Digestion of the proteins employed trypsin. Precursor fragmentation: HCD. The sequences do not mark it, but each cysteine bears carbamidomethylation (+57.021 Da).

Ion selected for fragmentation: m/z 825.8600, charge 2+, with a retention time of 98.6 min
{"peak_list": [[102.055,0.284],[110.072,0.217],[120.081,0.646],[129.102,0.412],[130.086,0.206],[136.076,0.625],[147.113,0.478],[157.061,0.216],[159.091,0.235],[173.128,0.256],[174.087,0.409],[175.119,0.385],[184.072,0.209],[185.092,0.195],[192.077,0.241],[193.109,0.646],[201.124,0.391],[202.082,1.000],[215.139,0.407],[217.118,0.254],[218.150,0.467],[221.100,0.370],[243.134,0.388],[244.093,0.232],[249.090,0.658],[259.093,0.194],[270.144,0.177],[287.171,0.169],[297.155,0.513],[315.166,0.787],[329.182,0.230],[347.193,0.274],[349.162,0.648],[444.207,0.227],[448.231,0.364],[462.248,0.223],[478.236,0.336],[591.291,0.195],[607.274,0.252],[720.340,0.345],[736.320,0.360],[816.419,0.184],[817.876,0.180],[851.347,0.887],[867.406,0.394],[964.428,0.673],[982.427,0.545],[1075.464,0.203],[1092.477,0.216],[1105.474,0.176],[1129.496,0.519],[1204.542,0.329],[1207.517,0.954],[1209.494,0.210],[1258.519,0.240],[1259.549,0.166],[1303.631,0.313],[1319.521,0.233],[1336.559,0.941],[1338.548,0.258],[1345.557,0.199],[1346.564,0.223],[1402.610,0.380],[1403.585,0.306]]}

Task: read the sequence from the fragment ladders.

The precursor's neutral mass is 1649.705 Da, given m/z 825.8600 and charge 2+.

The y ions, taken from the C-terminus, build up from water plus a proton (19.018):
y1 147.113: +128.095 = K
y2 218.150: +71.037 = A
y3 347.193: +129.043 = E
y4 478.236: +131.043 = M
y5 607.274: +129.038 = E
y6 736.320: +129.046 = E
y7 851.347: +115.027 = D
y8 964.428: +113.081 = L/I
y10 1207.517: +243.089 = possibly D + Q, or E + N, or G + W
y11 1336.559: +129.042 = maybe E
From the end of the y ladder to the whole peptide (MH+): 314.15 = possibly Q + W

Series: b; read from: N-terminus; start: a proton (1.007):
b2 202.082: +201.075 = possibly N + S
b3 315.166: +113.084 = L/I
b4 444.207: +129.041 = maybe E

Result: [gap 201.075]L[gap 129.041][gap 243.089]LDEEMEAK, incomplete where a mass is shown. L is written for L/I.

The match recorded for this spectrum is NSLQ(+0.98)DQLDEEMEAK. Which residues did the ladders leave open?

201.075 Da is NS, whose residues add up to 201.075.
129.041 Da is Q(+0.98), whose residues add up to 129.043.
243.089 Da is DQ, whose residues add up to 243.086.
Calculated mass 1649.709 Da; observed 1649.705 Da.

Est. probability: 99%
Identified fragments:
y(1)+	147.113
y(2)+	218.150
y(3)+	347.193
y(4)+	478.236
y(5)+	607.274
y(6)+	736.320
y(7)+	851.347
y(8)+	964.428
y(10)+	1207.517
y(11)+	1336.559
b(2)+	202.082
b(3)+	315.166
b(4)+	444.207
y(1)-H2O+	129.102
y(1)-NH3+	130.086
y(2)-NH3+	201.124
y(3)-H2O+	329.182
y(9)-NH3+	1075.464
y(11)-NH3+	1319.521
b(2)-H2O+	184.072
b(3)-H2O+	297.155
a(2)+	174.087
a(3)+	287.171
internal-LQ(+0.98)-CO	215.139
internal-LQ(+0.98)	243.134
internal-DQ	244.093
internal-EE	259.093
imm. E	102.055